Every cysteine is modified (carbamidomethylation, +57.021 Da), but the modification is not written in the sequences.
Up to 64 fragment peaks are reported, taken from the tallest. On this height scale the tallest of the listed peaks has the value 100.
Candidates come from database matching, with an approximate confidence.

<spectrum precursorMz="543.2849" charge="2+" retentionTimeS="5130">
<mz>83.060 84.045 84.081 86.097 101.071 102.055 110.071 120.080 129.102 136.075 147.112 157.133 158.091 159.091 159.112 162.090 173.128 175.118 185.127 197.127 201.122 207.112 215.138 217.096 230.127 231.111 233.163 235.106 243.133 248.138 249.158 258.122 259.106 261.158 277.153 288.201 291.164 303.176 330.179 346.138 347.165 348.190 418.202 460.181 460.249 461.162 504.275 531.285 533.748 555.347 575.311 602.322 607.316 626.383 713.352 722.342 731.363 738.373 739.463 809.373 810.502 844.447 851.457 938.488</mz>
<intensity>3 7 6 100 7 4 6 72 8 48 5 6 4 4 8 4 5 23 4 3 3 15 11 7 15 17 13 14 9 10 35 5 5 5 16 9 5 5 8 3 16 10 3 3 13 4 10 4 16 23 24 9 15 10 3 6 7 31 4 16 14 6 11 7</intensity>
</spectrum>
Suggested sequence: IYAIGGGSYGK
Confidence in the match: strong
Alternative assignments: n/a
Mods: none; Monoisotopic mass: 1084.5553 Da; Cleavages seen: 4 of 10; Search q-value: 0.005
Ion assignments: imm(L/I) = 86.10, imm(Y) = 136.08, a2 = 249.16, y8 = 738.37, b6 = 575.31, b2 = 277.15, b3 = 348.19, y1-H2O = 129.10, b3-H2O = 330.18, imm(K-NH3) = 84.08, y1 = 147.11
Further peaks fit a co-eluting peptide: QFSDFLGDR (2+), giving y1 = 175.12, y3 = 347.17, y4 = 460.25, y5 = 607.32, y6 = 722.34, y7 = 809.37

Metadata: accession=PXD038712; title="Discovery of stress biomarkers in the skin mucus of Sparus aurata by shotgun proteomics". Taxon: Sparus aurata. Experimental condition: material: skin mucus; treatment: hypoxia. Digested with trypsin. The data come from Q Exactive.